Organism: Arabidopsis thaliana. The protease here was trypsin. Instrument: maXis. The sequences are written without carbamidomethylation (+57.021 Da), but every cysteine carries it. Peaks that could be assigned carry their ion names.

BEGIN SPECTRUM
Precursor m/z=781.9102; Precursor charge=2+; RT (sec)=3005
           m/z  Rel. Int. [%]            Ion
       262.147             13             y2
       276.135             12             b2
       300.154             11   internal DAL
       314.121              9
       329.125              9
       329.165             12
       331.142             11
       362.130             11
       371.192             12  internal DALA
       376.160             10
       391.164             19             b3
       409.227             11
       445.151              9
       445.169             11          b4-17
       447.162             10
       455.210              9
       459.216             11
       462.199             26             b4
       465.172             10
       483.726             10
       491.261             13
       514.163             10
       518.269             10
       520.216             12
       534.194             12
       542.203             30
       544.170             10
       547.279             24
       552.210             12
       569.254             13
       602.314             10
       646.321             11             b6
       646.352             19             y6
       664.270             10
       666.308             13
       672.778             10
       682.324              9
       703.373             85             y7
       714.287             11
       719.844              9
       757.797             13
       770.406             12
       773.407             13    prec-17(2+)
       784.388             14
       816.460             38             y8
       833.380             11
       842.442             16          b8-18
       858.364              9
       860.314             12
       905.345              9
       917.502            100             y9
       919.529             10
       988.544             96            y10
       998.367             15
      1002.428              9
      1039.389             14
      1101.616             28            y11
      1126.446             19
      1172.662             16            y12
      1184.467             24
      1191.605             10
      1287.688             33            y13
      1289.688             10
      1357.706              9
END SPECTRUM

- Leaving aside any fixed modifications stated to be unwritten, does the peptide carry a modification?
  No reportable modification.

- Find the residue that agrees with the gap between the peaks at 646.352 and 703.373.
  The separation is 57.021, consistent with glycine (G) at residue mass 57.021.

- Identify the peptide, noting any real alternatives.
  FQDALATLGGVLDSR
Match probability: 0.99

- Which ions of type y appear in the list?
  y2, y6, y7, y8, y9, y10, y11, y12 and y13.

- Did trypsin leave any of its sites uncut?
  Zero.